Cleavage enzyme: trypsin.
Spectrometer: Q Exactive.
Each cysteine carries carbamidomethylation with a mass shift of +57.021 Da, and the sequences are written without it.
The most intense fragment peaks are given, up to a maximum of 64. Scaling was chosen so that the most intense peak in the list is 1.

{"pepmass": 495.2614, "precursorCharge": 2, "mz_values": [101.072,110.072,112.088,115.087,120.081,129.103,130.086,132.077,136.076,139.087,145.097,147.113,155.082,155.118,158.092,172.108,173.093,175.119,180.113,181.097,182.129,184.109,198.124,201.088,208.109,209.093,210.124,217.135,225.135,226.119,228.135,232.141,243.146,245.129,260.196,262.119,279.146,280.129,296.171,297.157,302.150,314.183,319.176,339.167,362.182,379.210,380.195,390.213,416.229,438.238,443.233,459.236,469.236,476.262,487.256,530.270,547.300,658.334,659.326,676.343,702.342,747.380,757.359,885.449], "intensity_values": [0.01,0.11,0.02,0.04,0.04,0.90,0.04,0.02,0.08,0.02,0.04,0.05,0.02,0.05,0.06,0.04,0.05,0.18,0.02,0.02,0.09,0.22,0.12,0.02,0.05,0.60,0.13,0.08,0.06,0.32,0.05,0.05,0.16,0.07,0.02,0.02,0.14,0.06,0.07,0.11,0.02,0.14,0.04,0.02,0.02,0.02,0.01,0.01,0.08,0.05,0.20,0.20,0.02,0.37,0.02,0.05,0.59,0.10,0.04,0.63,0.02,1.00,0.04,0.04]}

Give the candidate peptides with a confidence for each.
NKAEAPFGR (confidence 99%)

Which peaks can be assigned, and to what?
y1 +R (175.12) | y2 +G (232.14) | y3 +F (379.21) | y4 +P (476.26) | y5 +A (547.30) | y6 +E (676.34) | y7 +A (747.38) | y8++ +K (438.24) | b2 +NK (243.15) | b3 +A (314.18) | y1-NH3 (158.09) | y3-NH3 (362.18) | y4-NH3 (459.24) | y5-NH3 (530.27) | y6-H2O (658.33) | b2-H2O (225.14) | b2-NH3 (226.12) | b3-H2O (296.17) | b3-NH3 (297.16) | AE-CO internal (173.09) | AE internal (201.09) | PF-CO internal (217.14) | PF internal (245.13) | PFG internal (302.15) | immonium R-NH3 (112.09) | immonium F (120.08)